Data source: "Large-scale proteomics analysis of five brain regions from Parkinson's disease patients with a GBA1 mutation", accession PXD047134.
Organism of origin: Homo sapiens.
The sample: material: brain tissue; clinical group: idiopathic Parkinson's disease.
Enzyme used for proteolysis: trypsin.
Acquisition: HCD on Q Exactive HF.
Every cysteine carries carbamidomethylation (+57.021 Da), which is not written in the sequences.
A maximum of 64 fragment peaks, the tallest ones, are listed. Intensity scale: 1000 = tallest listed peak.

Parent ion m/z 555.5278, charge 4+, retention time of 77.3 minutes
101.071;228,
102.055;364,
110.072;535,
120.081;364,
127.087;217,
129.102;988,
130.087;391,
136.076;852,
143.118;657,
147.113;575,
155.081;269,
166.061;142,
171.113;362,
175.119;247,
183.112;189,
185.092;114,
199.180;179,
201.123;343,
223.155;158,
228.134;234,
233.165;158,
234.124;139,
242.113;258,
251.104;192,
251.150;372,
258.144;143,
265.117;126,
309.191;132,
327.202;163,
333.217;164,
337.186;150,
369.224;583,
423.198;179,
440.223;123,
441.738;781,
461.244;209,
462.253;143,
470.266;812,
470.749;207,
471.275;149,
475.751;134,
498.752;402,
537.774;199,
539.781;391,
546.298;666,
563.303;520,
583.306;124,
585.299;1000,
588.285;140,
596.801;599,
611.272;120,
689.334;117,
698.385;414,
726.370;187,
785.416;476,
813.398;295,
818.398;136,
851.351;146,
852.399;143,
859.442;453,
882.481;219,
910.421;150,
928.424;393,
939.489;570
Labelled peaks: {"147.113": "y1 +K", "333.217": "y3 +SV", "462.253": "y4 +E", "563.303": "y5 +T", "726.370": "y6 +Y", "813.398": "y7 +S", "928.424": "y8 +D", "475.751": "b8 2+", "539.781": "b9 2+ +Q", "596.801": "b10 2+ +N", "129.102": "y1-H2O", "130.087": "y1-NH3", "910.421": "y8-H2O", "588.285": "b10-NH3 2+", "101.071": "Imm-Q", "102.055": "Imm-E", "110.072": "Imm-H", "136.076": "Imm-Y"}
Candidate peptides:
* KLLEAHEEQNVDSYTESVK (99%)
Mods: none; Formula: C95H151N25O36; Theoretical neutral mass: 2218.0754 Da; Precursor mass error: +3.0 ppm; Explained intensity: 34%; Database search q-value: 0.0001; From protein: Alpha-soluble NSF attachment protein (NAPA, P54920); Position in protein: 246-264; Taxon: Homo sapiens; Measured neutral mass: 2218.082 Da; Order taken from the database: K1-E8, S17-V18
Another precursor seems to contribute: GLGPSIDTPPR/2 at m/z 555.30, with b2 171.113, y1 175.119, b3 228.134, y3 369.224, y5 585.299, y6 698.385, y7 785.416, y9 939.489